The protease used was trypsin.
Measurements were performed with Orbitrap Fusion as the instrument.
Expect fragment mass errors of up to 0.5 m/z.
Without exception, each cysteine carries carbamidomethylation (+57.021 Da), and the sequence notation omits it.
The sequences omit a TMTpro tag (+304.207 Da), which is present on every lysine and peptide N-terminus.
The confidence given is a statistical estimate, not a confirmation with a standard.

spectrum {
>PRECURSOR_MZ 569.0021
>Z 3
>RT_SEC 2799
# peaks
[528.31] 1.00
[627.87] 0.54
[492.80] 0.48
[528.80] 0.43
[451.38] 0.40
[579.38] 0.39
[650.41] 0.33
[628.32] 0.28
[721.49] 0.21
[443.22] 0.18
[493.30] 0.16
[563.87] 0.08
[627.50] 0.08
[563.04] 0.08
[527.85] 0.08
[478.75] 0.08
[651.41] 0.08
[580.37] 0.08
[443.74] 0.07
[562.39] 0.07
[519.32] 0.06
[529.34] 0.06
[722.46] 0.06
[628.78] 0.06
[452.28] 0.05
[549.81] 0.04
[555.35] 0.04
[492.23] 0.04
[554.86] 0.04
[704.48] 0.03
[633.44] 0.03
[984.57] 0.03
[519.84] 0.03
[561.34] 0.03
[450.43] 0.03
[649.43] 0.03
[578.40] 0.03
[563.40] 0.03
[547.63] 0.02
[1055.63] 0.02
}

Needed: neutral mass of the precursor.
Result 1703.984 Da; calc: (m/z − 1.00728) × 3.

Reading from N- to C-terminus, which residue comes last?
That is lysine (K).

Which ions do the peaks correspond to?
  443.22 b6(2+)
  451.38 y1
  452.28 y1 isotope
  492.80 b7(2+)
  528.31 b8(2+)
  555.35 b2
  561.34 y2-H2O
  562.39 y2-NH3
  563.87 b9(2+)
  579.38 y2
  580.37 y2 isotope
  627.87 b10(2+)
  633.44 y3-NH3
  650.41 y3
  651.41 y3 isotope
  704.48 y4-NH3
  721.49 y4
  722.46 y4 isotope
  984.57 b7
  1055.63 b8

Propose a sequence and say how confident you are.
HLSAGDVAAQK (99%)

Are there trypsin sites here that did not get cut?
It has none.

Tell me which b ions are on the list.
b2, b6, b7, b8, b9 and b10.

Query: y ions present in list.
y1, y2, y3 and y4.